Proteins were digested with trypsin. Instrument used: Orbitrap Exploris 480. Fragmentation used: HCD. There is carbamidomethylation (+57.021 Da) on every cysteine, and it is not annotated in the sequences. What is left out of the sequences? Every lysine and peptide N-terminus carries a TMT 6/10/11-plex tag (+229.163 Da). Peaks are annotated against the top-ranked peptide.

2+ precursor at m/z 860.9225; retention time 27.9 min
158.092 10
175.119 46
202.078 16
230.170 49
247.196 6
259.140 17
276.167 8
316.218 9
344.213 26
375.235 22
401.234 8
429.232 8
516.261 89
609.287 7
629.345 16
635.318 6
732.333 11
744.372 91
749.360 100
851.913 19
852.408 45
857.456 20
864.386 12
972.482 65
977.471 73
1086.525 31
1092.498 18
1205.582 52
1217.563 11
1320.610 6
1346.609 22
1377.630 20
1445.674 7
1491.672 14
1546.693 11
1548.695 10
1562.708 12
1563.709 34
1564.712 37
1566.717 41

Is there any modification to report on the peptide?
No, there is none to report.

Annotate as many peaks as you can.
158.092 = y1-NH3, 175.119 = y1, 230.170 = tag ion, 259.140 = y2-NH3, 276.167 = y2, 316.218 = a1, 344.213 = b1, 375.235 = y3, 401.234 = b2, 516.261 = b3, 629.345 = b4, 635.318 = y5, 732.333 = y6-NH3, 744.372 = b5, 749.360 = y6, 851.913 = precursor-H2O++, 852.408 = precursor-NH3++, 857.456 = b6, 864.386 = y7, 972.482 = b7, 977.471 = y8, 1086.525 = b8, 1092.498 = y9, 1205.582 = y10, 1217.563 = b9, 1320.610 = y11, 1346.609 = b10, 1377.630 = y12, 1445.674 = b11

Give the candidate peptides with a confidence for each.
1. NGDIDIDNMEVTR (99%)

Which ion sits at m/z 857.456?
The peak at m/z 857.456 belongs to b6, i.e. the first 6 residues (NGDIDI), charge 1+.

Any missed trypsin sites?
None present.

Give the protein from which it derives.
Peptidase S8 (EG352_20950, A0AAD0YZY5, Chryseobacterium indologenes), residues 123 to 135 (other genes whose proteins hold it: 3).